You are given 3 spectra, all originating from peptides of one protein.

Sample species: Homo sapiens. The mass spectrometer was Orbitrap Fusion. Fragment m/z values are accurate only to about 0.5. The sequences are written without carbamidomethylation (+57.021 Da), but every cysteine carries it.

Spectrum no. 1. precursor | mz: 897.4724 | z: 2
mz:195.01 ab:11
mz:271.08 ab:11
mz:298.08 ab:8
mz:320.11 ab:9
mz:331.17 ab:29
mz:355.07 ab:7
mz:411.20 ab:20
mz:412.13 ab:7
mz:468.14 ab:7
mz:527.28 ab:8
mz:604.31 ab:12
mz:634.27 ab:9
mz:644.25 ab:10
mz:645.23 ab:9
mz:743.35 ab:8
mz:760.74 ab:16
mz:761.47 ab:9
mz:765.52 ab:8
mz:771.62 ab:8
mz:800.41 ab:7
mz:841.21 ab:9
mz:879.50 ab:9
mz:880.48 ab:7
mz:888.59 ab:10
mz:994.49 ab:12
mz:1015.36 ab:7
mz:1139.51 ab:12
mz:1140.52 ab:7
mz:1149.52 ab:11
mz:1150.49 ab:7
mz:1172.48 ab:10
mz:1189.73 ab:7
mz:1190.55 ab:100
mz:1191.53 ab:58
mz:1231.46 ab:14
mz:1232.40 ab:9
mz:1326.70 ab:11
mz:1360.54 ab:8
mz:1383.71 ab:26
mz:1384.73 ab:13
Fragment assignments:
1190.55 → y_10
1191.53 → y_10 13C
1383.71 → y_12
411.20 → b_3
760.74 → y_13++
1384.73 → y_12 13C
604.31 → b_5
994.49 → y_8
1326.70 → y_11
888.59 → prec-H2O++
841.21 → y_14++
765.52 → y_6
468.14 → b_4
412.13 → b_3 13C
800.41 → b_7
Peptide call: ICHGK(+8)PVTQVTWHGR(+10)
Estimated confidence: confident, 99%

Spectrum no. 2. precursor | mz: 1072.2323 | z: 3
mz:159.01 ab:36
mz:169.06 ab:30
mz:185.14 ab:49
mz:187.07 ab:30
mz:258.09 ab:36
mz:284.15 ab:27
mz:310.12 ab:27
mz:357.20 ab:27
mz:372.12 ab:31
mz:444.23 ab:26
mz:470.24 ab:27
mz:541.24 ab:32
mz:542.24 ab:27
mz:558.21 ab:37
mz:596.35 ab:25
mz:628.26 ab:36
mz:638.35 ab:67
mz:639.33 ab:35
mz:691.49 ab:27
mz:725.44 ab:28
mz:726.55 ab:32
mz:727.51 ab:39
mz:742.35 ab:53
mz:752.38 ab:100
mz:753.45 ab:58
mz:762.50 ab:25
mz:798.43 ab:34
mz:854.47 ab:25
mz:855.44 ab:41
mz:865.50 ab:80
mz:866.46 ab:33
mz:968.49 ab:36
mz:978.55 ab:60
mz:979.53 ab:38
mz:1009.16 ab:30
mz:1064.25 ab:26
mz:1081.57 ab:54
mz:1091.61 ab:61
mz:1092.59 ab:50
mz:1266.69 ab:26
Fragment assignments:
752.38 → y_7
865.50 → y_8
638.35 → y_6
1091.61 → y_10
978.55 → y_9
753.45 → y_7 13C
742.35 → b_7
1092.59 → y_10 13C
185.14 → y_1
979.53 → y_9 13C
558.21 → b_5
258.09 → b_3
159.01 → immonium W
639.33 → y_6 13C
866.46 → y_8 13C
541.24 → y_5
169.06 → b_2-H2O
187.07 → b_2
725.44 → b_7-NH3
691.49 → b_13++
357.20 → y_3
470.24 → y_4
444.23 → b_4
762.50 → b_15++
596.35 → y_11++
Peptide call: SVAWNPSPAVCLVAAAVEDSVLLLNPALGDR(+10)
Estimated confidence: confident, 99%

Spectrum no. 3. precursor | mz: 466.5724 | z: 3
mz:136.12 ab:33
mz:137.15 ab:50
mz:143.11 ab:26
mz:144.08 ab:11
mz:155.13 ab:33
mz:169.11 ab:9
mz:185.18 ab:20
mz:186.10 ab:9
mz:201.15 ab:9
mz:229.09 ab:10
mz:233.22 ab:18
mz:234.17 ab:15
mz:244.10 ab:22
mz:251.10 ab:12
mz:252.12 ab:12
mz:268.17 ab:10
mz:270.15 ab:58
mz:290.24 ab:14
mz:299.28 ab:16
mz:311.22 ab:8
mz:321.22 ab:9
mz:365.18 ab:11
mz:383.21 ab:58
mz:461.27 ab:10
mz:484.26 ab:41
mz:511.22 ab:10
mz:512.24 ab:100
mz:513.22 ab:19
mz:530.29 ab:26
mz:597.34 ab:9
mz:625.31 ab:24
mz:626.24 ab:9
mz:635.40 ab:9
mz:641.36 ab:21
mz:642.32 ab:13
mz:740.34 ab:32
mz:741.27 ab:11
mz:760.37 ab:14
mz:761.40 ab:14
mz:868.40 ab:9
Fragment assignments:
512.24 → b_4
383.21 → y_3 or b_3
270.15 → y_2
137.15 → y_1-H2O
484.26 → a_4
155.13 → y_1
740.34 → b_6
530.29 → y_4
625.31 → b_5
641.36 → y_5-NH3
513.22 → b_4 13C
252.12 → y_2-H2O
251.10 → b_2-NH3
741.27 → b_6 13C
365.18 → b_3-H2O or y_3-H2O
268.17 → b_2
626.24 → b_5 13C
868.40 → b_7
Peptide call: TR(+10)DELDQFLDK(+8)
Estimated confidence: confident, 99%

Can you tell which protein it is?
Ribosome biogenesis protein BOP1 (BOP1, Q14137).

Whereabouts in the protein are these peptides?
TRDELDQFLDK (165-175), SVAWNPSPAVCLVAAAVEDSVLLLNPALGDR (459-489), ICHGKPVTQVTWHGR (531-545).

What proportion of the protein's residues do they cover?
Of the 746 residues in the protein, the peptides cover 57, or 8%.